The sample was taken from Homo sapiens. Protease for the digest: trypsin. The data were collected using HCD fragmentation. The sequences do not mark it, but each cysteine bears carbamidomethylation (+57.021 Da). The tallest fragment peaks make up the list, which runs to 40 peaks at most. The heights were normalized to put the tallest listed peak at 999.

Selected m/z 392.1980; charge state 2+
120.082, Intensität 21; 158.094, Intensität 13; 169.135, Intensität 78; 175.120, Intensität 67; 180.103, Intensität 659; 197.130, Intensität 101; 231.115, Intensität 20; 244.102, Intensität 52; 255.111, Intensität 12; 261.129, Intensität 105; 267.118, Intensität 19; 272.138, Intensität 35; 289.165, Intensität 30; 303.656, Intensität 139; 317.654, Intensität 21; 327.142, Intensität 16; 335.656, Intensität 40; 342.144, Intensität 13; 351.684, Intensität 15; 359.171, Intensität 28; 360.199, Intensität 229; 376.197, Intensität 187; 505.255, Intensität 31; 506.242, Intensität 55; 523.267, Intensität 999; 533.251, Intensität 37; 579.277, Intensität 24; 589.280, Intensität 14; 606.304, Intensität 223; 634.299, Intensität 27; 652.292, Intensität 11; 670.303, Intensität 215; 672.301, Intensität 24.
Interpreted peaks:
175.12  y_1 +R
289.17  y_2 +N
376.20  y_3 +S
523.27  y_4 +F
670.30  y_5 +M(ox)
335.66  y_5++
261.13  b_2 +LM(ox)
158.09  y_1-NH3
272.14  y_2-NH3
359.17  y_3-NH3
505.26  y_4-H2O
506.24  y_4-NH3
606.30  y_5-CH4SO
652.29  y_5-H2O
303.66  y_5-CH4SO++
327.14  y_5-NH3++
197.13  b_2-CH4SO
360.20  precursor-CH4SO++
120.08  Imm-F
Candidate sequences:
* LM(ox)FSNR (0.99)
Elemental formula: C33H54N10O10S
Calculated mass: 782.3745 Da
Mass error: +8.8 ppm
Share of listed intensity explained: 72%
Bond coverage: 5 of 5
Protein's organism: Homo sapiens
Measured neutral mass: 782.381 Da
Residues the ladder does not order: none